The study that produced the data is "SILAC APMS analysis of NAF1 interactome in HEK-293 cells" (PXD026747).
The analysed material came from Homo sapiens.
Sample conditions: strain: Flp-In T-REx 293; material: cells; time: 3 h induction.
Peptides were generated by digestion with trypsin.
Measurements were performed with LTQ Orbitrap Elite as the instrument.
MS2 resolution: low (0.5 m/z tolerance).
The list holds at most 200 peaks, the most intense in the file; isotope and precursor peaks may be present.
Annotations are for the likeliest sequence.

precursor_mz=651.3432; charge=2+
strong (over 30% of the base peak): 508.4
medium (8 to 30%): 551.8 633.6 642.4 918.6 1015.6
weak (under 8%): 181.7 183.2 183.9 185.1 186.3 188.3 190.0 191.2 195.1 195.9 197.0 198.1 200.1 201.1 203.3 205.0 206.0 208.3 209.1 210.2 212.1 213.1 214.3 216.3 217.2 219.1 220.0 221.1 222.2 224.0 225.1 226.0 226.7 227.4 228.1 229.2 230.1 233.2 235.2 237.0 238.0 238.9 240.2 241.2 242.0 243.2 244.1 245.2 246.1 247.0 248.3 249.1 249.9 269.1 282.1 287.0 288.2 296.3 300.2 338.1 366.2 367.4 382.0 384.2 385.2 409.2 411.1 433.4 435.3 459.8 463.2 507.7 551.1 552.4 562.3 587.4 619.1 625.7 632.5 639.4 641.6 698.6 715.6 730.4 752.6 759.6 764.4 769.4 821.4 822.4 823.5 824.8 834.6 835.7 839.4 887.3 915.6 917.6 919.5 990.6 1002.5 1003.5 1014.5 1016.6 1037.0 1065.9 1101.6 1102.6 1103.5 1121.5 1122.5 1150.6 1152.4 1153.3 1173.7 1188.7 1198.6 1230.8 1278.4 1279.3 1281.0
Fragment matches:
821.4 y7
918.6 y8 +P
459.8 y8²⁺
1015.6 y9 +P
508.4 y9²⁺
551.8 y10²⁺ +S
587.4 y11²⁺ +A
384.2 b5
269.1 b4-H2O
366.2 b5-H2O
642.4 precursor-H2O²⁺
385.2 b5 iso1
822.4 y7 iso1
919.5 y8 iso1
1016.6 y9 iso1
Shortlist: {"AGASPPPVSELDR(+6)": 0.99}
PTMs: a heavy SILAC label on R13 | Chemical formula: C49[13C]6H90N16O20 | Monoisotopic mass: 1300.6719 Da | Error: -0.0 ppm | Bonds covered: 5 of 12 | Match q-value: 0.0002 | Protein: Transmembrane protein 160 (TMEM160, Q9NX00) | Position in protein: 45-57